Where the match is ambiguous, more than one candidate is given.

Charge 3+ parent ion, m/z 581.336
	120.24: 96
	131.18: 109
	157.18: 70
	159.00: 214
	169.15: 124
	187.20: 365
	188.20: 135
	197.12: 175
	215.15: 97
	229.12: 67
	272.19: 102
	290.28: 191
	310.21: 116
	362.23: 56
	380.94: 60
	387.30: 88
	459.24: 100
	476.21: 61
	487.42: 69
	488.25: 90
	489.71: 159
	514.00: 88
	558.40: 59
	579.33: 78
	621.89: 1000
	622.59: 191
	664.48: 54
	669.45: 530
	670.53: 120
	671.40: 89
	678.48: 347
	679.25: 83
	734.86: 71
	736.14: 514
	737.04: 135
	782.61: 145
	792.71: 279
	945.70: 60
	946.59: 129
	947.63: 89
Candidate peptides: {"SALDIPERPALPPIPR": 0.90}
Theoretical neutral mass: 1740.9887 Da
Cleavages seen: 4 of 15
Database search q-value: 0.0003
Neutral mass: 1740.986 Da
Order not shown by the fragments: S1-A2, L3-D4, P6-L11, P12-R16
Ion assignments: 131.18 a_2, 157.18 y_1-H2O, 159.00 b_2, 272.19 y_2 or b_3, 290.28 y_5++, 387.30 b_4, 621.89 y_11++, 669.45 y_12-H2O++, 678.48 y_12++, 736.14 y_13++ or b_14++, 792.71 y_14++

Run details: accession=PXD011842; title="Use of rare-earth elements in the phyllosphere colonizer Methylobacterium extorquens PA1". Organism: Methylorubrum extorquens PA1. Sample conditions: strain: PA1; material: bacterial cells. The enzyme used for digestion was trypsin. Precursors were fragmented using HCD; instrument: Orbitrap Fusion. Fragment masses are of low resolution, good to about 0.5 m/z.